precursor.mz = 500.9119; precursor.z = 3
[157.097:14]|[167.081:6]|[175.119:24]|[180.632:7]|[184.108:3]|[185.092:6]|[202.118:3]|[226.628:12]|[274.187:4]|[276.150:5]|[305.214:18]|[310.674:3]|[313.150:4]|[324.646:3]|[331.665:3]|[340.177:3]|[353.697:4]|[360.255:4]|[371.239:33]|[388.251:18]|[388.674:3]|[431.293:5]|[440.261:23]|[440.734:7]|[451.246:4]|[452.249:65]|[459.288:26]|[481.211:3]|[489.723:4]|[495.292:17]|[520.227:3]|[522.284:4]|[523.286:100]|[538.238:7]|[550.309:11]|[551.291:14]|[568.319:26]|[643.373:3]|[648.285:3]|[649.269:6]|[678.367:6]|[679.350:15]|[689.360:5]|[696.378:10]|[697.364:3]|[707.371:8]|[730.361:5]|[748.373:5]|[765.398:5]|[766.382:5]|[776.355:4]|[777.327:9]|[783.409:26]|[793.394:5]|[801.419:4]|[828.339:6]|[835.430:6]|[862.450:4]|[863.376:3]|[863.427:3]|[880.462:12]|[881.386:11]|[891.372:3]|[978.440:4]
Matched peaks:
175.119,y1
274.187,y2
371.239,y3
538.238,y4
881.386,y7
978.440,y8
489.723,y8^2
452.249,b1
523.286,b2
707.371,b4
835.430,b5
440.261,y4-H3PO4
520.227,y4-H2O
568.319,y5-H3PO4
648.285,y5-H2O
649.269,y5-NH3
324.646,y5-H2O^2
696.378,y6-H3PO4
777.327,y6-NH3
388.674,y6-H2O^2
783.409,y7-H3PO4
863.376,y7-H2O
880.462,y8-H3PO4
440.734,y8-H3PO4^2
481.211,y8-NH3^2
459.288,b2-CH4SO
643.373,b4-CH4SO
689.360,b4-H2O
495.292,a2
157.097,int. PS-CO
167.081,int. PS-H2O
185.092,int. PS
313.150,int. PSQ
305.214,intact tag
Candidate: [+304.2071]-M[+15.9949]APSQQS[+79.9663]PVR, probability 99%
Modifications: a TMTpro tag on the N-terminus, oxidation on M1 and phosphorylation on S7
Calculated mass: 1499.7128 Da
Intensity explained: 74%
Backbone bonds with an ion: 9 of 9
Taxon: Homo sapiens
Observed mass: 1499.714 Da
Cleavage: one end was not made by the enzyme
Stretches of unproven order: none

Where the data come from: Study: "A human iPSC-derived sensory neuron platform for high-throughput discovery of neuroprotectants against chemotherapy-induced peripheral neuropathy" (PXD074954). The sample derives from Homo sapiens. The study builds a human iPSC-derived sensory neuron model of paclitaxel-induced axon degeneration and screens kinase inhibitors for neuroprotection, identifying STE20 kinases (MAP4K4, MINK1, TNIK) as targets. This dataset holds the 24 high-pH reversed-phase fractions of one TMTpro 18plex phosphoproteome multiplex, in which the compared conditions are mixed within each run. Sample details: run type: fraction series; extract: Fe-NTA phosphopeptide enrichment; fraction: 16. Digestion protease: trypsin. Instrument: Orbitrap Ascend (fragmentation by HCD).